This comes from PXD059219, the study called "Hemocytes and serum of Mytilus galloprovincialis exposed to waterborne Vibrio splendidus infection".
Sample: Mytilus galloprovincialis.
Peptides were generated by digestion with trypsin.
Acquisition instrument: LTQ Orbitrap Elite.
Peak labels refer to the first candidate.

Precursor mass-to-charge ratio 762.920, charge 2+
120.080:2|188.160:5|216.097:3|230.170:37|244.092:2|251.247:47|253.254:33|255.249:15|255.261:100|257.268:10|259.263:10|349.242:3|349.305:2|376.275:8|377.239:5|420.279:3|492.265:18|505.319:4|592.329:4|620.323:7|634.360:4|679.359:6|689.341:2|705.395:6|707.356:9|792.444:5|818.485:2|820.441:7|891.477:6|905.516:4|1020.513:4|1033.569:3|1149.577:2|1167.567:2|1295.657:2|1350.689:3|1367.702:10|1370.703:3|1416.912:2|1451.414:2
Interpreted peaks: 376.275 y1, 505.319 y2, 634.360 y3, 705.395 y4, 818.485 y5, 905.516 y6, 1033.569 y7, 377.239 b1, 492.265 b2, 620.323 b3, 707.356 b4, 820.441 b5, 891.477 b6, 1020.513 b7, 1149.577 b8, 689.341 b4-H2O, 349.242 a1, 592.329 a3, 679.359 a4, 792.444 a5, 120.080 immonium F, 230.170 intact tag
Putative peptide: [TMT6plex]-FDQSLAEEK[TMT6plex]
Posterior probability: 99%
PTMs: a TMT 6/10/11-plex tag on the N-terminus and a TMT 6/10/11-plex tag on K9
Bond coverage: 8 of 8
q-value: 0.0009
Protein: Myosin heavy chain (MGAL_10B062845, A0A8B6EPW8)
Location: 978-986
Protein's organism: Mytilus galloprovincialis
Precursor neutral mass: 1523.825 Da